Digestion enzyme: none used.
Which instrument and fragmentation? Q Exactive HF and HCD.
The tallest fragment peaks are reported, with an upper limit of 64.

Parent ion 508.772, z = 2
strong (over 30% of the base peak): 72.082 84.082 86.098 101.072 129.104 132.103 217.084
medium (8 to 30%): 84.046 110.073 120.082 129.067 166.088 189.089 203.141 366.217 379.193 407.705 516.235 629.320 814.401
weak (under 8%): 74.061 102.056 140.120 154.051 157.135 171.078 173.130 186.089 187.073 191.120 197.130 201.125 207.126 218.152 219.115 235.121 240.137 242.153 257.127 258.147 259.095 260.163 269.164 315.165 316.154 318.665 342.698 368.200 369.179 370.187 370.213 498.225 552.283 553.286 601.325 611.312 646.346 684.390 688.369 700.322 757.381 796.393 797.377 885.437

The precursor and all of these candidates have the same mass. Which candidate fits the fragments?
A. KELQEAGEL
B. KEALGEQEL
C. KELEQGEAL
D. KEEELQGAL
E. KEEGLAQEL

Answer: D
b and y ions matched to peaks: 3 for A, 4 for B, 6 for C, 12 for D and 3 for E.

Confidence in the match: very strong
Fragment ions: 84.046 is immonium E-H2O; 84.082 is immonium K-NH3; 86.098 is immonium L/I; 101.072 is immonium Q; 102.056 is immonium E; 129.067 is int. GA; 132.103 is y1; 186.089 is int. QG; 203.141 is y2; 240.137 is b2-H2O; 242.153 is y3-H2O; 257.127 is int. QGA; 258.147 is b2; 259.095 is int. EE; 260.163 is y3; 315.165 is b5²⁺; 369.179 is b3-H2O; 370.187 is b6-H2O²⁺; 370.213 is y4-H2O; 379.193 is b6²⁺; 407.705 is b7²⁺; 498.225 is b4-H2O; 516.235 is b4; 601.325 is a5; 611.312 is b5-H2O; 629.320 is b5; 757.381 is b6; 796.393 is b7-H2O; 797.377 is b7-NH3; 814.401 is b7; 885.437 is b8